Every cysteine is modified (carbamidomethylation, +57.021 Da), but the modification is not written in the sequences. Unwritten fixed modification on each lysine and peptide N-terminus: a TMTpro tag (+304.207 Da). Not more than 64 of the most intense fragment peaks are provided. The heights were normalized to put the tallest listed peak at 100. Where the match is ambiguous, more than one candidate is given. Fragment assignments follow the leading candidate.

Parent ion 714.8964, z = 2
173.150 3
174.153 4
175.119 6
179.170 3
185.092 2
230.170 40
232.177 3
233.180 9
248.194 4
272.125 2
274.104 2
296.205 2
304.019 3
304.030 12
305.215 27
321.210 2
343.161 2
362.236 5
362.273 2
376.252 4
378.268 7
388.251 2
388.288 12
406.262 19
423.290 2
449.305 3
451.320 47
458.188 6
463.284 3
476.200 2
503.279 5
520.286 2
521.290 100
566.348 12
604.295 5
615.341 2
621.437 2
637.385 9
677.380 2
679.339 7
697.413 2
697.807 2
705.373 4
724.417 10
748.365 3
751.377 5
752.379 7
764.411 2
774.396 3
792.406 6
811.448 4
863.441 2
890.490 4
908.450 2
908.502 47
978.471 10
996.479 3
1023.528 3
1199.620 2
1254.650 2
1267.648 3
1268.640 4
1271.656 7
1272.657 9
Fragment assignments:
521.290 b(2)
908.502 y(6)
451.320 y(1)
305.215 tag ion
406.262 b(1)
566.348 y(2)
978.471 b(7)
724.417 y(4)
637.385 y(3)
378.268 a(1)
792.406 b(5)
458.188 internal PSSAD
503.279 b(2)-H2O
890.490 y(6)-H2O
811.448 y(5)
705.373 b(4)
1023.528 y(7)
774.396 b(5)-H2O
863.441 b(6)
185.092 internal PS
272.125 internal PSS
274.104 internal SAD
764.411 a(5)
343.161 internal PSSA
677.380 a(4)
Rank 1: TDPSSADK (0.99)
Elemental formula: C48[13C]14H103N11[15N]4O22; Share of listed intensity explained: 64%; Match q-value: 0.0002; Source protein: GrpE protein homolog 1, mitochondrial (Grpel1, P97576); Organism: Rattus norvegicus; Order not fixed by the main ion series: none

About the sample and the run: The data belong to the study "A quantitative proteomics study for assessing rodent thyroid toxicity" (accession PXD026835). Sample species: Rattus norvegicus. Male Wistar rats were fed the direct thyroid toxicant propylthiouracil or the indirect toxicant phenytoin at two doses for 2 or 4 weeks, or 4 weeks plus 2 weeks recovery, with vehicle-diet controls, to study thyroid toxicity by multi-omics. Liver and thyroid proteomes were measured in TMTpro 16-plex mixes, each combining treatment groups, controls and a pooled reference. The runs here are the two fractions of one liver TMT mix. Sample conditions: strain: Wistar (RjHan:WI), male; material: liver; fraction: 1. Proteolysis was carried out with trypsin. Acquisition details: instrument Q Exactive HF, fragmentation HCD.